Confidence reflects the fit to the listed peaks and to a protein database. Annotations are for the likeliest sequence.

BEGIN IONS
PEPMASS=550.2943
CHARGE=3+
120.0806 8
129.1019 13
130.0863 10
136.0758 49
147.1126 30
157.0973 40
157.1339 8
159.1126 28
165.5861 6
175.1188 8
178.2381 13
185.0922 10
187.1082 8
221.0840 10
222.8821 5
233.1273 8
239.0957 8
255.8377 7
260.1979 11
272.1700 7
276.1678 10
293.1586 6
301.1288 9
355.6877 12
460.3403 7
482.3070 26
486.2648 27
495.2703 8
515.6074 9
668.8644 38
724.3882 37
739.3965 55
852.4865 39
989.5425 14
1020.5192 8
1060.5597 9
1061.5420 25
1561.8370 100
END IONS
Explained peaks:
147.1126 → y1+
260.1979 → y2+
739.3965 → y6+
852.4865 → y7+
989.5425 → y8+
495.2703 → y8++
668.8644 → y11++
1561.8370 → y13+
185.0922 → b2+
129.1019 → y1-H2O+
130.0863 → y1-NH3+
486.2648 → y8-H2O++
724.3882 → y12-NH3++
157.0973 → a2+
301.1288 → internal YH
136.0758 → Imm-Y
Shortlist:
#1 SPQALYHLSQTYLK: 99%
Theoretical neutral mass: 1647.8621 Da
Error: -0.6 ppm
Source protein: E3 SUMO-protein ligase RanBP2-like (LOC113492734, A0A7E5VD10)
Protein positions: 678-691
Neutral mass: 1647.861 Da
Order taken from the database: A4-Y6, S9-Y12

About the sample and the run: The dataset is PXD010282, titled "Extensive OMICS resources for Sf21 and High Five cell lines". Species in the dataset: Spodoptera frugiperda and Trichoplusia ni. Experimental condition: strain: High Five; material: cells; extract: tryptic peptides, high pH reversed-phase prefractionated; method: MaxQuant Andromeda peak list, HCD FTMS. Enzyme used for proteolysis: trypsin. The software merged each recognised isotope cluster into one peak at charge 1.